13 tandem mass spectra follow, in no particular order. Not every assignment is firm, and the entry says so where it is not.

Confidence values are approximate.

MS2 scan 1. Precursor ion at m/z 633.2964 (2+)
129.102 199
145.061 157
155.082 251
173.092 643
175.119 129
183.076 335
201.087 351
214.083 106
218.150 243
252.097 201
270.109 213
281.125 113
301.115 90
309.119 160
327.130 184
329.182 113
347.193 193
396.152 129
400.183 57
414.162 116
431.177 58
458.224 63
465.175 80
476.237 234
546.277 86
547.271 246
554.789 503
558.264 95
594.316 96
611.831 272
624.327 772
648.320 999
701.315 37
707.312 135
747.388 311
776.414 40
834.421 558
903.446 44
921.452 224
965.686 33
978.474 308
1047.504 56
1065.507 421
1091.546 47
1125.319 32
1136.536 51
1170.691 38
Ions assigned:
- 218.150: y2 +AK
- 347.193: y3 +E
- 476.237: y4 +E
- 547.271: y5 +A
- 648.320: y6 +T
- 747.388: y7 +V
- 834.421: y8 +S
- 921.452: y9 +S
- 978.474: y10 +G
- 1065.507: y11 +S
- 1136.536: y12 +A
- 201.087: b2 +EA
- 129.102: y1-18
- 329.182: y3-18
- 458.224: y4-18
- 903.446: y9-18
- 1047.504: y11-18
- 183.076: b2-18
- 270.109: b3-18
- 327.130: b4-18
- 414.162: b5-18
- 701.315: b8-18
- 173.092: a2
- 145.061: internal-SG
- 431.177: internal-TAEE
Candidates, best first:
- EASGSSVTAEEAK (prob. 0.99)
PTMs: none
Formula: C50H84N14O24
Monoisotopic mass: 1264.5783 Da
Error: -0.0 ppm
Taxon: Homo sapiens

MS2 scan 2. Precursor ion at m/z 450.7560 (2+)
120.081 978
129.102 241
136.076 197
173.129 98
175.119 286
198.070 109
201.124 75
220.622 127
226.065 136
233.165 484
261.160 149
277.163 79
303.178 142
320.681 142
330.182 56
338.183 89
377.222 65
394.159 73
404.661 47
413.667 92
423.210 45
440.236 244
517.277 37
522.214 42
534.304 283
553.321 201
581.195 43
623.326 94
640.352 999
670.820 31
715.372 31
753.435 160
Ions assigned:
- 175.119: y1 +R
- 303.178: y2 +Q
- 440.236: y3 +H
- 553.321: y4 +L
- 277.163: y4^2
- 640.352: y5 +S
- 320.681: y5^2
- 753.435: y6 +L
- 377.222: y6^2
- 261.160: b2 +FL
- 423.210: y3-17
- 623.326: y5-17
- 330.182: b3-18
- 233.165: a2
- 173.129: internal-LS-28
- 201.124: internal-LS
- 338.183: internal-SLH
- 120.081: immonium F
Candidates, best first:
- FLSLHQR (prob. 0.99)
PTMs: none
Formula: C41H65N13O10
Monoisotopic mass: 899.4977 Da
Error: -0.3 ppm
Taxon: Homo sapiens

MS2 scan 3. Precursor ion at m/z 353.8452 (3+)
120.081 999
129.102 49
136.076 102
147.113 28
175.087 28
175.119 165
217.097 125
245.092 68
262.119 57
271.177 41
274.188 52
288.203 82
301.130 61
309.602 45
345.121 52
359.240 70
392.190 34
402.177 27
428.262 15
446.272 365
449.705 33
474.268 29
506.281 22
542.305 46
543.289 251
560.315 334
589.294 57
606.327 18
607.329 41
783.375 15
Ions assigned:
- 175.119: y1 +R
- 288.203: y2 +L
- 359.240: y3 +A
- 446.272: y4 +S
- 560.315: y5 +N
- 271.177: y2-17
- 428.262: y4-18
- 542.305: y5-18
- 543.289: y5-17
- 217.097: b2-18
- 120.081: immonium F
- 136.076: immonium Y
Candidates, best first:
- SFTYNSALR via the M+1 peak (prob. 0.85)
PTMs: none
Formula: C47H71N13O15
Monoisotopic mass: 1057.5193 Da

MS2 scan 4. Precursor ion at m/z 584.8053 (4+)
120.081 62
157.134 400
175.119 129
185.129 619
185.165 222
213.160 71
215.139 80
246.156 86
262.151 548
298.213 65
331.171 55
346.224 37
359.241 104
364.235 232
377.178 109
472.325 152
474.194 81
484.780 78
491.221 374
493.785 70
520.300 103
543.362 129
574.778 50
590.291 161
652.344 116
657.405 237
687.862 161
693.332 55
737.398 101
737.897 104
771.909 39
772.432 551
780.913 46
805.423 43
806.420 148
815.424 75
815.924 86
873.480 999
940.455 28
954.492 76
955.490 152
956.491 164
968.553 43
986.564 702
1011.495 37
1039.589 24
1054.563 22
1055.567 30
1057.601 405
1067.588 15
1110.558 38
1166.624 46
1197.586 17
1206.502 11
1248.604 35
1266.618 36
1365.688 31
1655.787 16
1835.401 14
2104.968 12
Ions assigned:
- 175.119: y1 +R
- 262.151: y2 +S
- 377.178: y3 +N(+0.98)
- 491.221: y4 +N
- 590.291: y5 +V
- 364.235: b3 +LIH
- 805.423: b7
- 1166.624: b10 +ITF
- 652.344: b11^2 +H
- 687.862: b12^2 +A
- 737.398: b13^2 +V
- 780.913: b14^2 +S
- 474.194: y4-17
- 346.224: b3-18
- 771.909: b14-18^2
- 815.424: b15-18^2
- 120.081: immonium F
- 737.897: b13^2 isotope
- 815.924: b15-18^2 isotope
Candidates, best first:
- LIHPTENITFHAVSSVVNN(+0.98)SR (prob. 0.99)
PTMs: deamidation on N19
Formula: C102H162N30O33
Monoisotopic mass: 2335.1921 Da
Error: +0.0 ppm
Taxon: Homo sapiens

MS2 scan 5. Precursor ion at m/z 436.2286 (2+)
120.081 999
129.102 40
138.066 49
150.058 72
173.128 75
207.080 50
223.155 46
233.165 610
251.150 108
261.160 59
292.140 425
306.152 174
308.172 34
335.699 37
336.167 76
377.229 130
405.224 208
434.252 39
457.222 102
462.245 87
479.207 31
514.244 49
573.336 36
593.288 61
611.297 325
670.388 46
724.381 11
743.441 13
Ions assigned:
- 150.058: y1 +M
- 207.080: y2 +G
- 457.222: y4 +HL
- 514.244: y5 +G
- 611.297: y6 +P
- 306.152: y6^2
- 724.381: y7 +L
- 261.160: b2 +FL
- 233.165: a2
- 223.155: internal-HL-28
- 251.150: internal-HL
- 292.140: internal-PGH
- 308.172: internal-GHL
- 405.224: internal-LPGH
- 462.245: internal-PGHLG
- 120.081: immonium F
Candidates, best first:
- FLPGHLGM (prob. 0.99)
PTMs: none
Formula: C41H62N10O9S
Monoisotopic mass: 870.4422 Da
Error: +0.5 ppm
Taxon: Homo sapiens

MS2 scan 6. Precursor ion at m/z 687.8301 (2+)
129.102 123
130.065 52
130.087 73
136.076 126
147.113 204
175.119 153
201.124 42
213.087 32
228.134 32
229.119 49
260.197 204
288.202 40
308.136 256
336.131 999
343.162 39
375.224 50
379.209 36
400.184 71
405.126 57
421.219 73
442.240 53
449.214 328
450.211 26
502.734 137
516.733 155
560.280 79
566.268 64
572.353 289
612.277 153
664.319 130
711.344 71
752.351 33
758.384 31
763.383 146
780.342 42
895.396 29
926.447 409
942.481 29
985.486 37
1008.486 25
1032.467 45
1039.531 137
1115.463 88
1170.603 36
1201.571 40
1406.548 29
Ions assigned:
- 147.113: y1 +K
- 260.197: y2 +I
- 375.224: y3 +D
- 664.319: y6 +SSD
- 763.383: y7 +V
- 926.447: y8 +Y
- 1039.531: y9 +I
- 336.131: b3 +TN(-17.03)H
- 449.214: b4 +I
- 612.277: b5 +Y
- 711.344: b6 +V
- 1115.463: b10
- 129.102: y1-18
- 130.087: y1-17
- 308.136: a3
- 421.219: a4
- 201.124: internal-DI-28
- 229.119: internal-DI
- 405.126: internal-SSDD
- 136.076: immonium Y
Candidates, best first:
- TN(-17.03)HIYVSSDDIK (prob. 0.70)

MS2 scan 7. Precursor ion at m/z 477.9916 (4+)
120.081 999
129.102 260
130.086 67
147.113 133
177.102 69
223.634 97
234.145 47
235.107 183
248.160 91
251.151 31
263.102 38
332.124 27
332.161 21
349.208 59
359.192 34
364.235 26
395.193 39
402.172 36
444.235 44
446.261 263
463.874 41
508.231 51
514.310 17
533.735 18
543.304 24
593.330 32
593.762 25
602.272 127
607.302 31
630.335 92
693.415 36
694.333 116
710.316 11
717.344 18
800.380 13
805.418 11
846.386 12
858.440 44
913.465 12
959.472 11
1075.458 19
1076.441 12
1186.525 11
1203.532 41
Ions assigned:
- 147.113: y1 +K
- 248.160: y2 +T
- 349.208: y3 +T
- 446.261: y4 +P
- 223.634: y4^2
- 593.330: y5 +F
- 717.344: b6
- 846.386: b7 +T(+27.99)
- 959.472: b8 +L
- 1203.532: b10 +ED
- 602.272: b10^2
- 129.102: y1-18
- 130.086: y1-17
- 593.762: b10-17^2
- 359.192: internal-EKT
- 120.081: immonium F
Candidates, best first:
- KDEKTDT(+27.99)LEDLFPTTK (prob. 0.60)
- (+27.99)-KDEKTDTLEDLFPTTK (prob. 0.10)
- KDEKT(+27.99)DTLEDLFPTTK (prob. 0.05)
- K(+27.99)DEKTDTLEDLFPTTK (prob. 0.05)
Same sequence; the site is what is uncertain.
Taxon: Homo sapiens

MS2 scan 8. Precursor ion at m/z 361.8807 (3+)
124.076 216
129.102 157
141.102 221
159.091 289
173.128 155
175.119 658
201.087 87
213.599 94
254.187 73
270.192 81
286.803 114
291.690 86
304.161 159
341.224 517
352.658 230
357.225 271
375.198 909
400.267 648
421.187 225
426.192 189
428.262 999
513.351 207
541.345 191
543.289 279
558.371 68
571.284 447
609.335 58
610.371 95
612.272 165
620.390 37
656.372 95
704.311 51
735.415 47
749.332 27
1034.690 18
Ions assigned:
- 175.119: y1 +R
- 304.161: y2 +E
- 375.198: y3 +A
- 543.289: y5 +S(-18.01)V
- 656.372: y6 +I
- 270.192: b2 +RI
- 357.225: b3 +S
- 428.262: b4 +A
- 541.345: b5 +I
- 610.371: b6 +S(-18.01)
- 400.267: a4
- 513.351: a5
- 201.087: internal-AE
Candidates, best first:
- RISAIS(-18.01)VAER (prob. 0.90)
PTMs: dehydration on S6
Formula: C46H82N16O14
Monoisotopic mass: 1082.6196 Da
Error: +0.6 ppm

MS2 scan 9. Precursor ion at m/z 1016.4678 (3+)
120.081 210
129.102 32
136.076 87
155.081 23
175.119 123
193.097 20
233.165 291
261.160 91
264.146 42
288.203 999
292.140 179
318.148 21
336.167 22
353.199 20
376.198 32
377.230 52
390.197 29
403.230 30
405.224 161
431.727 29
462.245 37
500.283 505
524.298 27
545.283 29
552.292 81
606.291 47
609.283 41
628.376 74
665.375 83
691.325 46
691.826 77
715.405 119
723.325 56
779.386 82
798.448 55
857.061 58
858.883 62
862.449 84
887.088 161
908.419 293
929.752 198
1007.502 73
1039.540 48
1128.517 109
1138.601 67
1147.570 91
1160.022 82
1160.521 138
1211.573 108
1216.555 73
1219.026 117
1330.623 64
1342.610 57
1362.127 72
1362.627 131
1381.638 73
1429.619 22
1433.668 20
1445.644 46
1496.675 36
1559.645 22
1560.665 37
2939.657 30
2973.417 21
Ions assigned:
- 175.119: y1 +R
- 288.203: y2 +L
- 403.230: y3 +D
- 500.283: y4 +P
- 628.376: y5 +K
- 715.405: y6 +S
- 1445.644: y12
- 723.325: y12^2
- 1560.665: y13 +D
- 929.752: y25^3
- 261.160: b2 +FL
- 552.292: b5 +PGH
- 665.375: b6 +L
- 1039.540: b10
- 1138.601: b11 +V
- 233.165: a2
- 524.298: a5
- 155.081: internal-PG
- 292.140: internal-PGH
- 318.148: internal-LGM(+15.99)
- 405.224: internal-LPGH
- 462.245: internal-PGHLG
- 609.283: internal-PGHLGM(+15.99)
- 120.081: immonium F
- 136.076: immonium Y
Candidates, best first:
- FLPGHLGM(+15.99)GLVEGYDSM(+31.99)GYEMSKPDLR (prob. 0.55)
- FLPGHLGM(+15.99)GLVEGYDSMGYEM(+31.99)SKPDLR (prob. 0.30)
Same sequence; the site is what is uncertain.
Taxon: Homo sapiens

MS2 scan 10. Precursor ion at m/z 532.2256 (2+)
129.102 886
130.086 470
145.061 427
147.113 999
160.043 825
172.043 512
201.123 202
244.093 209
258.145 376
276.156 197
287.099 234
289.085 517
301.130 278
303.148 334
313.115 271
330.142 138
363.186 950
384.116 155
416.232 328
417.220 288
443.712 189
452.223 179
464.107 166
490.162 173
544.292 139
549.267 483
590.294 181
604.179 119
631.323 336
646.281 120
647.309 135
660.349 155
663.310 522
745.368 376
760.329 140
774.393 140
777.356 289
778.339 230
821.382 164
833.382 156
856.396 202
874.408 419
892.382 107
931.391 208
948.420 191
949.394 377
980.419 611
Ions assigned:
- 147.113: y1 +K
- 276.156: y2 +E
- 363.186: y3 +S
- 549.267: y4 +W
- 663.310: y5 +N
- 777.356: y6 +N
- 948.420: y8 +GN
- 287.099: b3 +N(+0.98)GN
- 129.102: y1-18
- 130.086: y1-17
- 258.145: y2-18
- 646.281: y5-17
- 760.329: y6-17
- 931.391: y8-17
- 384.116: b4-17
- 145.061: a2
Candidates, best first:
- N(+0.98)GNNNWSEK (prob. 0.50)
- NGN(+0.98)NNWSEK (prob. 0.45)
Same sequence; the site is what is uncertain.
Taxon: Homo sapiens

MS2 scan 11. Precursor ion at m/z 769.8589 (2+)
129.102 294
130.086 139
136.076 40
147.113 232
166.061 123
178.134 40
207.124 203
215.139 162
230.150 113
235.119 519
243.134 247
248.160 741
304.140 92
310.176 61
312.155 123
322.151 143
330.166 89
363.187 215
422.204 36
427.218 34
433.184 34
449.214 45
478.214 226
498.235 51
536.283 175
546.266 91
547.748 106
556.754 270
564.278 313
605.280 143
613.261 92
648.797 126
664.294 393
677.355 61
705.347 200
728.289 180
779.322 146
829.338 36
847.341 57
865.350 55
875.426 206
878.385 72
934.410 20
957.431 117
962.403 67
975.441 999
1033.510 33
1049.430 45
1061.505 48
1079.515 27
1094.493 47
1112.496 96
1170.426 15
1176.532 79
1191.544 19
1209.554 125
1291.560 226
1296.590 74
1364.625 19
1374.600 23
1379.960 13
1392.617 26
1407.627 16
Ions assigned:
- 147.113: y1 +K
- 248.160: y2 +T
- 363.187: y3 +D
- 478.214: y4 +N(+0.98)
- 664.294: y5 +W
- 779.322: y6 +D
- 878.385: y7 +V
- 975.441: y8 +P
- 1112.496: y9 +H
- 556.754: y9^2
- 1209.554: y10 +P
- 605.280: y10^2
- 1296.590: y11 +S
- 648.797: y11^2
- 243.134: b2 +IE
- 330.166: b3 +S
- 427.218: b4 +P
- 564.278: b5 +H
- 875.426: b8 +PVD
- 1061.505: b9 +W
- 1176.532: b10 +N(+0.98)
- 1291.560: b11 +D
- 1392.617: b12 +T
- 129.102: y1-18
- 130.086: y1-17
- 230.150: y2-18
- 957.431: y8-18
- 1094.493: y9-18
- 547.748: y9-18^2
- 1191.544: y10-18
- 1407.627: y12-18
- 312.155: b3-18
- 546.266: b5-18
- 1374.600: b12-18
- 215.139: a2
- 536.283: a5
- 1033.510: a9
- 207.124: internal-PH-28
- 235.119: internal-PH
- 304.140: internal-SPH-18
- 322.151: internal-SPH
- 449.214: internal-HPVD
- 498.235: internal-PVDW
- 613.261: internal-PVDWN(+0.98)
- 728.289: internal-PVDWN(+0.98)D
Candidates, best first:
- IESPHPVDWN(+0.98)DTK (prob. 0.99)
PTMs: deamidation on N10
Formula: C68H99N17O24
Monoisotopic mass: 1537.7049 Da
Error: -1.1 ppm
Taxon: Homo sapiens

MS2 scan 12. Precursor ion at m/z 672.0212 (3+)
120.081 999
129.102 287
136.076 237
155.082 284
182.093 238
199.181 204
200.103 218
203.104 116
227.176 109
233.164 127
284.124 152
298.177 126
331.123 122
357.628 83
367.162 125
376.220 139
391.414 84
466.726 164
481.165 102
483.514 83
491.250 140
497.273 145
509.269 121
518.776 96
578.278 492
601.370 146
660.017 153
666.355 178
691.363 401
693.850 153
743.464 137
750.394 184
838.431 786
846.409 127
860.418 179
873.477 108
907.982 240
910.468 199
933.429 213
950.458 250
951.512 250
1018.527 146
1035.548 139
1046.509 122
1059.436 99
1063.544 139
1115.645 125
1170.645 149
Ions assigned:
- 376.220: y3 +QTK
- 491.250: y4 +D
- 578.278: y5 +S
- 691.363: y6 +L
- 838.431: y7 +F
- 951.512: y8 +I
- 693.850: y12^2
- 750.394: y13^2 +I
- 907.982: y16^2 +TTI
- 200.103: b2 +QA
- 950.458: b9
- 1063.544: b10 +I
- 129.102: y1-18
- 182.093: b2-18
- 284.124: b3-17
- 497.273: b5-18
- 933.429: b9-17
- 1046.509: b10-17
- 1035.548: a10
- 199.181: internal-II-28
- 203.104: internal-TT
- 227.176: internal-II
- 331.123: internal-SDQ
- 120.081: immonium F
Candidates, best first:
- QATTIIADNIIFLSDQTK with a sodium ion in place of a proton (+21.982 Da); the site is not settled (prob. 0.90)
Taxon: Homo sapiens

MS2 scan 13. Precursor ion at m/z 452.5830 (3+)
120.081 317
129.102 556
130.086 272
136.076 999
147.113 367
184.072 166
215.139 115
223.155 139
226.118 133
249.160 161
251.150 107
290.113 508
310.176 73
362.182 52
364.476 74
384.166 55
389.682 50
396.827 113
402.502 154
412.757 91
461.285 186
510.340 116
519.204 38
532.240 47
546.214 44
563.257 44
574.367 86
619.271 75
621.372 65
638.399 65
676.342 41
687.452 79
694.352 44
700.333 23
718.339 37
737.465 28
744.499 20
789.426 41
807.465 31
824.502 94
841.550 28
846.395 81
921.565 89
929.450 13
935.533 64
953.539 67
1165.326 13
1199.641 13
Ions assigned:
- 147.113: y1 +K
- 510.340: y4 +HIL
- 638.399: y5 +Q
- 737.465: y6 +V
- 824.502: y7 +S
- 412.757: y7^2
- 953.539: y8 +E
- 290.113: b3 +S(-18.01)GY
- 532.240: b5 +IE
- 619.271: b6 +S
- 718.339: b7 +V
- 846.395: b8 +Q
- 129.102: y1-18
- 130.086: y1-17
- 621.372: y5-17
- 807.465: y7-17
- 935.533: y8-18
- 700.333: b7-18
- 223.155: internal-HI-28
- 251.150: internal-HI
- 136.076: immonium Y
Candidates, best first:
- S(-18.01)GYIESVQHILK (prob. 0.85)
PTMs: dehydration on S1
Formula: C62H98N16O18
Monoisotopic mass: 1354.7245 Da
Error: +2.0 ppm
Taxon: Homo sapiens

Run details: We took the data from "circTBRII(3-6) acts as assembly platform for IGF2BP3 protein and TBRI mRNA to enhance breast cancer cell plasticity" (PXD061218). The biological material was derived from Homo sapiens. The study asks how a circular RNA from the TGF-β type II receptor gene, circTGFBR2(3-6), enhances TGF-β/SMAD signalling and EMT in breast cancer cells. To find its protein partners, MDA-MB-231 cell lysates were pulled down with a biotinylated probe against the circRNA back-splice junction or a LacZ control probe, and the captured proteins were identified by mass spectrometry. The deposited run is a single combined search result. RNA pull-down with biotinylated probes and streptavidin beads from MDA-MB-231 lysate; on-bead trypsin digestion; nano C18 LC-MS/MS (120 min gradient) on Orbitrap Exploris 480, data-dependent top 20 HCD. Sample details: strain: MDA-MB-231; material: cell lysate; extract: RNA pull-down with biotinylated antisense probe, on-bead tryptic digest. The peptides result from digestion with trypsin. The measurements used Orbitrap Exploris 480 as the mass spectrometer and HCD for fragmentation.